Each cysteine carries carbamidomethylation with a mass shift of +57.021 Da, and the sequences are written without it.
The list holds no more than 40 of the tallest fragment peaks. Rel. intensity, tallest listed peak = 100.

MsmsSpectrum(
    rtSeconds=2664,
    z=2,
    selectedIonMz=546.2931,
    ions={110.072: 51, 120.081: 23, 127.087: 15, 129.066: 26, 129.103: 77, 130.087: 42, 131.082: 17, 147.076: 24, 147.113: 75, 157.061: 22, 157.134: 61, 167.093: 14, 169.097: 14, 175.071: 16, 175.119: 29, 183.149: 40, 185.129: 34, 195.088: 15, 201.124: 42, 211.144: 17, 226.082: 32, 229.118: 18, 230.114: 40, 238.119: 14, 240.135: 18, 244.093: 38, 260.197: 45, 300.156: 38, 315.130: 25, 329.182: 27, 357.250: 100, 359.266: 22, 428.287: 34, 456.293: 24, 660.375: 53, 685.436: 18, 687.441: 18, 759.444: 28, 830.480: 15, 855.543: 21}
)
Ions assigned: 129.103 (y1-H2O), 130.087 (y1-NH3), 147.076 (a2), 147.113 (y1), 157.061 (b2-H2O), 169.097 (internal AP), 175.071 (b2), 183.149 (internal PI-CO), 201.124 (internal VT), 211.144 (internal PI), 244.093 (b3-H2O), 260.197 (y2), 315.130 (b4-H2O), 357.250 (y3), 428.287 (y4), 660.375 (y6), 759.444 (y7), 830.480 (y8)
Peptide candidates:
#1 SSSAVTMAPIK	high, 99%
Chemical formula: C46H82N12O16S
Explained intensity: 55%
Bonds covered: 8 of 10
From protein: Peroxiredoxin-5, mitochondrial (Prdx5, P99029)
Species: Mus musculus
Residues whose order the peaks leave open: T6-M7

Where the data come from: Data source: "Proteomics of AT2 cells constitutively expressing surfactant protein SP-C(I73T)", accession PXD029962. Species: Mus musculus. Sample details: strain: C57BL/6J; material: isolated lung alveolar type 2 cells; genotype: wild type (WT/CreERT). Protein cleavage by trypsin. Acquisition: HCD on Q Exactive HF.